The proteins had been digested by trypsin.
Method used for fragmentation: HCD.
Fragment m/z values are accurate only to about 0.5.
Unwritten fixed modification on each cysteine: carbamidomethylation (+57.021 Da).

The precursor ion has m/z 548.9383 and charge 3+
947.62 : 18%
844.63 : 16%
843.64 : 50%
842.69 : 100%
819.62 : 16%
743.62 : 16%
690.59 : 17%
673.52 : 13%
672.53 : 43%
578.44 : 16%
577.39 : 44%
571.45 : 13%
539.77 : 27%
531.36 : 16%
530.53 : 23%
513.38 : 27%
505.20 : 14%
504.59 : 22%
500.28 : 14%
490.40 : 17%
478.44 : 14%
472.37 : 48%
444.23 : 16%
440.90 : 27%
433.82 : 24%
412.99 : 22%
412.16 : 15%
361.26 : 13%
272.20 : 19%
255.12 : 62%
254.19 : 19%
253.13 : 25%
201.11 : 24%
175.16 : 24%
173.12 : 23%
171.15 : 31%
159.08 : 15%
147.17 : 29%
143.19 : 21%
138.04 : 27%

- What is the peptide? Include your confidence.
  AM(+15.99)TQHLQEISESVR [very strong]

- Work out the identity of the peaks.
  175.16	y1
201.11	b2-H2O
361.26	y3
472.37	y4-H2O
478.44	b8^2+
490.40	y4
577.39	y5
672.53	y6-H2O
673.52	y6-H2O isotope
690.59	y6
819.62	y7
947.62	y8